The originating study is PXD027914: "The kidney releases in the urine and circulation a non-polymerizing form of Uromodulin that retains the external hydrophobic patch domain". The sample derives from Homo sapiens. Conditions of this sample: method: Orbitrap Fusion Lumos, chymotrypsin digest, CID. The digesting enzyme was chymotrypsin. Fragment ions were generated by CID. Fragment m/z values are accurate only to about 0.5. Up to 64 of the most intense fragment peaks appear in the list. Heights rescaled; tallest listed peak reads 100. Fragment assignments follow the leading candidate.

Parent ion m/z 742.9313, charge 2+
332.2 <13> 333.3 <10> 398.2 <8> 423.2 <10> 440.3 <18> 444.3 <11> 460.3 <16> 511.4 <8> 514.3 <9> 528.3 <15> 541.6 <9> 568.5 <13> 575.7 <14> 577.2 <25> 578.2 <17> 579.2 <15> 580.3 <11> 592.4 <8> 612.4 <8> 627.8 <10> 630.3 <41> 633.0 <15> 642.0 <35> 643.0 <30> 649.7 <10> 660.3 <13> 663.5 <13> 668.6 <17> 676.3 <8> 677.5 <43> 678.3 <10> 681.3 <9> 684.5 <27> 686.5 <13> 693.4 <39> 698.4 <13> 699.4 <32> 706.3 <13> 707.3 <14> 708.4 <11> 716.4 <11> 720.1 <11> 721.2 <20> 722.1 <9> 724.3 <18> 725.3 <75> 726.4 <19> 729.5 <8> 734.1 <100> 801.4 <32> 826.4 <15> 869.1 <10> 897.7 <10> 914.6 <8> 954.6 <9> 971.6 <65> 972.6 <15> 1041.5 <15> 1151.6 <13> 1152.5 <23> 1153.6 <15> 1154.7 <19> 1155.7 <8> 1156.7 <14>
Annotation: b6+ 514.3; b14++ 642.0; b15++ 677.5; b8+ 684.5; y15++ 693.4; precursor-H2O++ 734.1; y8+ 801.4; y9+ 914.6; b11+ 954.6; y10+ 971.6; y10+ isotope 972.6; b13+ 1154.7; b13+ isotope 1155.7; y12+ 1156.7
Peptide matches: {"VTGAGKGIGRGTVQAL": "confident"}
Calculated monoisotopic mass: 1483.8471 Da
Error: +0.7 ppm
Share of listed intensity explained: 35%
Bond coverage: 9 of 15
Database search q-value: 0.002
Protein match: L-xylulose reductase (DCXR, Q7Z4W1)
Protein positions: 12-27
Residues the ladder does not order: T2-A4, G5-K6, G9-G11, T12-V13